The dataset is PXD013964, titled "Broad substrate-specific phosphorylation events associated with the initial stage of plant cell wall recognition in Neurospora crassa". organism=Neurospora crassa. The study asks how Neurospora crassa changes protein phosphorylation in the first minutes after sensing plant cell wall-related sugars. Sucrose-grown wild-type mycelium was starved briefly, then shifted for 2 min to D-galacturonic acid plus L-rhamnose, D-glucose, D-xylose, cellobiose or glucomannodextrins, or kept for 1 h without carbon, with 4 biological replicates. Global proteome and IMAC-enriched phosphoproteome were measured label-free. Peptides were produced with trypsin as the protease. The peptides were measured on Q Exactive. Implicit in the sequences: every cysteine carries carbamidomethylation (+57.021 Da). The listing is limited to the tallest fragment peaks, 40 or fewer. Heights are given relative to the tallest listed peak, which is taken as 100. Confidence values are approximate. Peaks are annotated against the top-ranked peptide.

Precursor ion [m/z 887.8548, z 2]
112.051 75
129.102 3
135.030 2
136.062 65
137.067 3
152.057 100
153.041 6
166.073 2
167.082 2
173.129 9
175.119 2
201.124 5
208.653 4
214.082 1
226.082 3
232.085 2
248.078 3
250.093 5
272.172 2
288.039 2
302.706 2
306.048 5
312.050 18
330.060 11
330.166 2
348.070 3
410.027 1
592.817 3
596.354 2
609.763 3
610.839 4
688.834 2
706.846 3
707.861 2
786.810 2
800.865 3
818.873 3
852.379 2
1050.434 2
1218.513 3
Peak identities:
ion	m/z
a2	173.129
b2	201.124
y12-H3PO4	1218.513
y12-H3PO4++	609.763
y1	175.119
y8	852.379
b3	330.166
y10-H3PO4	1050.434
Call: TVEEPAT(ph)DAEESSSSR, about even, 55%; or TVEEPATDAEES(ph)SSSR, less likely, 10%; or TVEEPATDAEESS(ph)SSR, less likely, 10%; or TVEEPATDAEESSS(ph)SR, less likely, 10%; or another sequence or form, less likely, 15%
Same sequence; the site is what is uncertain.
Measured neutral mass: 1773.695 Da